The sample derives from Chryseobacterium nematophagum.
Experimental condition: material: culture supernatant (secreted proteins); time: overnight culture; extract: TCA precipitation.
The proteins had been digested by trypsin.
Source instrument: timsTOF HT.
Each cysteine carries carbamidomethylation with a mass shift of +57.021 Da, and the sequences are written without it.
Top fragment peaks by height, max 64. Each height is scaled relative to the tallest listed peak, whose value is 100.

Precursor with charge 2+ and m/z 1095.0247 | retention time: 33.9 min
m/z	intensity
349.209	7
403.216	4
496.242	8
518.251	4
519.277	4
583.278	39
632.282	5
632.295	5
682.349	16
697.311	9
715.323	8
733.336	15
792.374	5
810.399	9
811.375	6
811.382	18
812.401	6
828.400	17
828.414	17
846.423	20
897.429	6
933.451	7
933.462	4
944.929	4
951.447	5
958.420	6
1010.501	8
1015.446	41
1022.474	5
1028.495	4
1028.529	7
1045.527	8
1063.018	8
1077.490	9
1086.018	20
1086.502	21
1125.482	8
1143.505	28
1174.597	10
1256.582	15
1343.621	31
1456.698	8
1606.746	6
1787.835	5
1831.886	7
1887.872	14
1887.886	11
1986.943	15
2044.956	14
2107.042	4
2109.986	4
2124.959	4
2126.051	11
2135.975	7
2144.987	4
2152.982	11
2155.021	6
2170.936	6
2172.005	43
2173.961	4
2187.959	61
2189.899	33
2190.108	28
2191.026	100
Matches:
1) TTVTDNTLSLQGM(ox)EVSM(ox)TTK (prob. 99%)
Precursor neutral mass: 2188.035 Da
Fragment matches:
349.209	7	y(3)
403.216	4	b(4)
496.242	8	y(4)
518.251	4	b(5)
519.277	4	y(5)-CH4SO
583.278	39	y(5)
632.282	5	n/a
632.295	5	b(6)
682.349	16	y(6)
697.311	9	n/a
715.323	8	b(7)-H2O
733.336	15	b(7)
792.374	5	n/a
810.399	9	n/a
811.375	6	n/a
811.382	18	y(7)
812.401	6	n/a
828.400	17	n/a
828.414	17	b(8)-H2O
846.423	20	b(8)
897.429	6	n/a
933.451	7	b(9)
933.462	4	n/a
944.929	4	n/a
951.447	5	y(9)-CH4SO
958.420	6	y(8)
1010.501	8	n/a
1015.446	41	y(9)
1022.474	5	n/a
1028.495	4	n/a
1028.529	7	b(10)-H2O
1045.527	8	n/a
1063.018	8	precursor-CH4SO++
1077.490	9	n/a
1086.018	20	precursor-H2O++
1086.502	21	precursor-NH3++
1125.482	8	y(10)-H2O
1143.505	28	y(10)
1174.597	10	b(11)
1256.582	15	y(11)
1343.621	31	y(12)
1456.698	8	y(13)
1606.746	6	b(15)
1787.835	5	n/a
1831.886	7	n/a
1887.872	14	y(17)
1887.886	11	n/a
1986.943	15	y(18)
2044.956	14	n/a
2107.042	4	n/a
2109.986	4	n/a
2124.959	4	n/a
2126.051	11	n/a
2135.975	7	n/a
2144.987	4	n/a
2152.982	11	n/a
2155.021	6	n/a
2170.936	6	n/a
2172.005	43	n/a
2173.961	4	n/a
2187.959	61	n/a
2189.899	33	n/a
2190.108	28	n/a
2191.026	100	n/a